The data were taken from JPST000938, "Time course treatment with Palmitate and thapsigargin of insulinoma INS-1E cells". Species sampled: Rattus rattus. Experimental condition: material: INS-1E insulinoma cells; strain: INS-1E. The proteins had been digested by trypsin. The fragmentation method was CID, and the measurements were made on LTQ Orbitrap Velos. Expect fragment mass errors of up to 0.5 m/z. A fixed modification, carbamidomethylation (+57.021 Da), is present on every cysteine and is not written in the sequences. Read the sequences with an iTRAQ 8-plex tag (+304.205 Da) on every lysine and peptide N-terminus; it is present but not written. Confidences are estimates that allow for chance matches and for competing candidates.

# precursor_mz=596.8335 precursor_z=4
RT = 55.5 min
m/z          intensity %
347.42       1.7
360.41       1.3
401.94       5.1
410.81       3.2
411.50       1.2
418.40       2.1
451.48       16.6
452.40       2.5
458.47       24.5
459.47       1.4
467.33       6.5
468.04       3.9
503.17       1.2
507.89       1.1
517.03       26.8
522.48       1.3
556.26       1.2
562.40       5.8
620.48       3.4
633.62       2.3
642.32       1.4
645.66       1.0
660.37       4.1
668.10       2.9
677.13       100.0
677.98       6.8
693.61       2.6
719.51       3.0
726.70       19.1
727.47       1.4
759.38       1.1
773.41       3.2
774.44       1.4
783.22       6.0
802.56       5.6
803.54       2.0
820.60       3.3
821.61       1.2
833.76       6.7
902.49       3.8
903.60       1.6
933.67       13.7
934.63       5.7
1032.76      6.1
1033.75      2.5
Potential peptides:
* LSDVTLVPVSCSELEK 0.99
Formula: C90[13C]14H178N24[15N]2O34S | Theoretical neutral mass: 2383.3130 Da | Precursor mass error: -3.4 ppm | Matched intensity: 82% | Source protein: Putative hydrolase DDAH2 (Ddah2, Q6MG60) | Precursor neutral mass: 2383.305 Da | Residues whose order the peaks leave open: S2-D3, P8-E13, L14-E15
Explained peaks: 418.40 b1 | 451.48 y1 | 452.40 y1 isotope | 458.47 b6-H2O++ | 517.03 b7++ | 562.40 y2-H2O | 620.48 b3 | 668.10 y9-H2O++ | 677.13 y9++ | 693.61 y3 | 719.51 b4 | 726.70 y10++ | 783.22 y11++ | 802.56 b5-H2O | 803.54 b5-H2O isotope | 820.60 b5 | 821.61 b5 isotope | 833.76 y12++ | 933.67 b6 | 934.63 b6 isotope | 1032.76 b7 | 1033.75 b7 isotope